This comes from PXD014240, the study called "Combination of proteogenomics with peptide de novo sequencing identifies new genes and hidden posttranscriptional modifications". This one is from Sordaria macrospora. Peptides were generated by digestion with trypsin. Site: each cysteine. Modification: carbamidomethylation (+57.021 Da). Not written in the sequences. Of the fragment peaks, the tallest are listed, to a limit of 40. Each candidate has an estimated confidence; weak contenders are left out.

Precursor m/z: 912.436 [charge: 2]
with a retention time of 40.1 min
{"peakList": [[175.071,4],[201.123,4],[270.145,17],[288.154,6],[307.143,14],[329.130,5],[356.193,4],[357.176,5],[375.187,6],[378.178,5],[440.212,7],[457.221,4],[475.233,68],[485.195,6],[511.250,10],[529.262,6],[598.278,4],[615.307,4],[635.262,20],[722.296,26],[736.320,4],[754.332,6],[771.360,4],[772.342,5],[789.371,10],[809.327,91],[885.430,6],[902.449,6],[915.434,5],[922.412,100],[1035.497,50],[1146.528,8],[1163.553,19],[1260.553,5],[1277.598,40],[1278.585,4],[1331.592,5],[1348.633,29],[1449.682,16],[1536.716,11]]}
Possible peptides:
#1 SSLSTANQIISSCPACK | high, 99%
PTMs: only the fixed ones | Molecular formula: C73H126N22O28S2 | Monoisotopic mass: 1822.8553 Da | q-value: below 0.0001 | Protein: SSD domain-containing protein (SMACR_00676, A0A8S8ZV52) | Position in protein: 96-112 | Organism: Sordaria macrospora | Neutral mass: 1822.857 Da | Order taken from the database: C16-K17
Explained peaks: 175.071 [b2], 201.123 [internal-SL], 270.145 [b3-H2O], 288.154 [b3], 307.143 [y2], 329.130 [internal-CPA], 356.193 [internal-NQI], 357.176 [b4-H2O], 375.187 [b4], 378.178 [y3], 457.221 [y4-H2O], 475.233 [y4], 529.262 [b6-H2O], 635.262 [y5], 722.296 [y6], 771.360 [b8-H2O], 772.342 [b8-NH3], 789.371 [b8], 809.327 [y7], 885.430 [b9-NH3], 902.449 [b9], 922.412 [y8], 1035.497 [y9], 1146.528 [y10-NH3], 1163.553 [y10], 1277.598 [y11], 1348.633 [y12], 1449.682 [y13], 1536.716 [y14]